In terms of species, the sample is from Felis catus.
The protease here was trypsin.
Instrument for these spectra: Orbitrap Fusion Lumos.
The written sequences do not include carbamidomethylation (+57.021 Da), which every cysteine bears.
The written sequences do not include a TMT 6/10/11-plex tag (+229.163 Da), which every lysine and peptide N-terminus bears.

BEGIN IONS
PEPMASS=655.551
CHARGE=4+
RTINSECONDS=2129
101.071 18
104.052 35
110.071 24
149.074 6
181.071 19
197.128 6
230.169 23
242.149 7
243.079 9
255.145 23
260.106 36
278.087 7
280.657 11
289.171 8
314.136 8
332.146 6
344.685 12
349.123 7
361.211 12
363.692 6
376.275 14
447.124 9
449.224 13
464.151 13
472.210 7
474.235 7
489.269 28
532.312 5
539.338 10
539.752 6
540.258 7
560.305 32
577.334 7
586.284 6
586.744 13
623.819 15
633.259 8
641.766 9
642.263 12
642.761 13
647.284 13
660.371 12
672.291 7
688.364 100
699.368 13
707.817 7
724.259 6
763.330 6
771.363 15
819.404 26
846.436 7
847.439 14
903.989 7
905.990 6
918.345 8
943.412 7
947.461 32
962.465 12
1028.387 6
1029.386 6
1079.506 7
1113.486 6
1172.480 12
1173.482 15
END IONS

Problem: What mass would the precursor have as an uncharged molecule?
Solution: Subtract 1.00728 from the m/z and multiply the result by 4: 2618.175 Da.

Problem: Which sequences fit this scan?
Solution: MQAQMQMQLQGGDGDGGAHGHHV (confidence 0.99)

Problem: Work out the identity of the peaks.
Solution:
ion	m/z
b4	688.364
int. QM	260.106
Imm-M	104.052
b6	947.461
b3	560.305
b2	489.269
b5	819.404
Imm-H	110.071
y2	255.145
intact tag	230.169
Imm-Q	101.071
y13 M+1	1173.482
y8	771.363
y14-NH3++ M+1	642.761
y13++	586.744
y4	449.224
a4	660.371
y13	1172.480
y14-NH3++	642.263
b1	361.211
y14-H2O++	641.766
int. QL	242.149
y10	943.412
y10++	472.210
int. HGH	332.146
y5	586.284
a3	532.312